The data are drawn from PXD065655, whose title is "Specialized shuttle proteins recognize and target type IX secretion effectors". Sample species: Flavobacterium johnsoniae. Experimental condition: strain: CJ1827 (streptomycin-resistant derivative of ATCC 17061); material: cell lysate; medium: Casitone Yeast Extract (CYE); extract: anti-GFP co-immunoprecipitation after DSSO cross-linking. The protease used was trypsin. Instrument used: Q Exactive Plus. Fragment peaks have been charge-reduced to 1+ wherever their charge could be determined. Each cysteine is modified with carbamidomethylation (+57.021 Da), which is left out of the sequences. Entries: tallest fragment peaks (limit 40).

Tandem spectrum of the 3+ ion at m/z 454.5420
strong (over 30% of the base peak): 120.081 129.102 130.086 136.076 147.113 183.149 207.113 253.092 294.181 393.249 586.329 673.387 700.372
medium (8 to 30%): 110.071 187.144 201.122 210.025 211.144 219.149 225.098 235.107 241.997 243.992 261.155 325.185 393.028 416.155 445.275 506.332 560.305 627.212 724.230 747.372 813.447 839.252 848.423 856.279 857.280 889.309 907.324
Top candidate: DHYN(-nh3)NNDIVFK - doubtful, 30%; DHYNN(-nh3)NDIVFK - doubtful, 30%; DHYNNN(-nh3)DIVFK - doubtful, 15%
Precursor neutral mass: 1360.604 Da
Fragment matches (top candidate): 294.181 is y2, 147.113 is y1, 393.249 is y3, 136.076 is imm Y, 253.092 is b2, 129.102 is y1-H2O, 120.081 is imm F, 130.086 is y1-NH3, 839.252 is b7-NH3, 110.071 is imm H, 506.332 is y4, 856.279 is b7, 416.155 is b3, 627.212 is b5, 225.098 is a2, 724.230 is b6-NH3